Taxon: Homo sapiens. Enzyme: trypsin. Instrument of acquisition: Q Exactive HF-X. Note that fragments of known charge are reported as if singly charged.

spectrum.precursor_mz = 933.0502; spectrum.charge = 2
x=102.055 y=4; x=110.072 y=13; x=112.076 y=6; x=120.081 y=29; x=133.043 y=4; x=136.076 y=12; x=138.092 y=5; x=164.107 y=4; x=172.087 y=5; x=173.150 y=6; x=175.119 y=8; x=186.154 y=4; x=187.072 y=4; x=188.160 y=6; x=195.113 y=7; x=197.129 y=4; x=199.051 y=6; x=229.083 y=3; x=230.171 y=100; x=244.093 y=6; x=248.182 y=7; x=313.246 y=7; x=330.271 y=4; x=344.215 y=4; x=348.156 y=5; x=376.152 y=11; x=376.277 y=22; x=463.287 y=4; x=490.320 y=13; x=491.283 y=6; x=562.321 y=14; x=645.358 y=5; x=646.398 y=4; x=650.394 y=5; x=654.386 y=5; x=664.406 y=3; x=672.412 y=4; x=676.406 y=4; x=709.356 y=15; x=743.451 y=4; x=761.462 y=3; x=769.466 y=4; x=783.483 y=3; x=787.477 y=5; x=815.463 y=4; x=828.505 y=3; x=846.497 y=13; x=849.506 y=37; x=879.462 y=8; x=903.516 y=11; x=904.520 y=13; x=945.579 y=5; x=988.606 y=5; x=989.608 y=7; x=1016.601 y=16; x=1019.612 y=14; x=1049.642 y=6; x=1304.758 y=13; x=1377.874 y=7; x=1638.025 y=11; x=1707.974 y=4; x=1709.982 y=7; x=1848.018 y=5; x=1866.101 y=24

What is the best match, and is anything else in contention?
#1 [Acetyl]-ADFLK[TMT6plex]GLPVYNK[TMT6plex] (almost certain, 99%)

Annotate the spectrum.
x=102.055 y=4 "unknown"; x=110.072 y=13 "unknown"; x=112.076 y=6 "unknown"; x=120.081 y=29 "imm F"; x=133.043 y=4 "unknown"; x=136.076 y=12 "imm Y"; x=138.092 y=5 "unknown"; x=164.107 y=4 "unknown"; x=172.087 y=5 "unknown"; x=173.150 y=6 "unknown"; x=175.119 y=8 "unknown"; x=186.154 y=4 "unknown"; x=187.072 y=4 "unknown"; x=188.160 y=6 "unknown"; x=195.113 y=7 "unknown"; x=197.129 y=4 "unknown"; x=199.051 y=6 "unknown"; x=229.083 y=3 "b2"; x=230.171 y=100 "cleaved tag"; x=244.093 y=6 "unknown"; x=248.182 y=7 "unknown"; x=313.246 y=7 "unknown"; x=330.271 y=4 "unknown"; x=344.215 y=4 "unknown"; x=348.156 y=5 "a3"; x=376.152 y=11 "b3"; x=376.277 y=22 "y1"; x=463.287 y=4 "unknown"; x=490.320 y=13 "y2"; x=491.283 y=6 "unknown"; x=562.321 y=14 "unknown"; x=645.358 y=5 "unknown"; x=646.398 y=4 "unknown"; x=650.394 y=5 "unknown"; x=654.386 y=5 "unknown"; x=664.406 y=3 "unknown"; x=672.412 y=4 "unknown"; x=676.406 y=4 "unknown"; x=709.356 y=15 "unknown"; x=743.451 y=4 "unknown"; x=761.462 y=3 "unknown"; x=769.466 y=4 "unknown"; x=783.483 y=3 "unknown"; x=787.477 y=5 "unknown"; x=815.463 y=4 "unknown"; x=828.505 y=3 "unknown"; x=846.497 y=13 "b5"; x=849.506 y=37 "y5"; x=879.462 y=8 "unknown"; x=903.516 y=11 "b6"; x=904.520 y=13 "unknown"; x=945.579 y=5 "unknown"; x=988.606 y=5 "a7"; x=989.608 y=7 "unknown"; x=1016.601 y=16 "b7"; x=1019.612 y=14 "y7"; x=1049.642 y=6 "unknown"; x=1304.758 y=13 "unknown"; x=1377.874 y=7 "unknown"; x=1638.025 y=11 "unknown"; x=1707.974 y=4 "unknown"; x=1709.982 y=7 "unknown"; x=1848.018 y=5 "unknown"; x=1866.101 y=24 "unknown"

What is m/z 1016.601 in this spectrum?
The peak at m/z 1016.601 belongs to b7, i.e. the first 7 residues (ADFLKGL), charge 1+.